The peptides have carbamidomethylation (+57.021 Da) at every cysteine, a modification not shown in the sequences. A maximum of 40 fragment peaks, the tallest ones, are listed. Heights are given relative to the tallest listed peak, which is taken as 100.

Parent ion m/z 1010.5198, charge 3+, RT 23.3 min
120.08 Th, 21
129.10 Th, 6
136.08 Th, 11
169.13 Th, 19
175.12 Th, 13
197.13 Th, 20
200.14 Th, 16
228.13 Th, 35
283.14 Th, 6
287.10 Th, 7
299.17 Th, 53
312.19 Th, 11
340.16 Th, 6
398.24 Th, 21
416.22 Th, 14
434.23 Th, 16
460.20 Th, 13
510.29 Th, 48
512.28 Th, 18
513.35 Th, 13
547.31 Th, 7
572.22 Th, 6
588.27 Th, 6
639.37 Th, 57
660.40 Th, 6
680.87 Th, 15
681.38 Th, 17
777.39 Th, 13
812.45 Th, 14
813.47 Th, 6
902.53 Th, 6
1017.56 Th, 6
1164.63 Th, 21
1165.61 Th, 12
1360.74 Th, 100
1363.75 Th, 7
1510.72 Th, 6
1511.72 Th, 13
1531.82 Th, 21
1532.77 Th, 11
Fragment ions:
- 120.08: imm F
- 169.13: VP-CO internal
- 175.12: y(1)
- 197.13: VP internal
- 200.14: a(2)
- 228.13: b(2)
- 283.14: PQG internal
- 299.17: b(3)
- 340.16: NPQ internal
- 398.24: b(4)
- 416.22: y(4)-H2O
- 434.23: y(4)
- 512.28: b(5)
- 547.31: y(5)
- 588.27: PVFDE internal
- 660.40: y(6)
- 680.87: y(12) 2+
- 681.38: y(12) 2+ isotope
- 777.39: b(8)-NH3
- 902.53: y(8)
- 1017.56: y(9)
- 1360.74: y(12)
Peptide: NLAVNPQGGNTGM(+15.99)VGGSVPVFDEIILSTAR
Match confidence: 90%
Next best: n/a
PTMs: oxidation on M13
Formula: C130H213N37O44S
Calculated mass: 3028.5288 Da
Explained intensity: 61%
Bonds covered: 11 of 29
Species: Homo sapiens
Neutral mass: 3028.538 Da

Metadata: The sample analysed here came from Homo sapiens. Enzyme used for proteolysis: trypsin. Fragmentation used: HCD.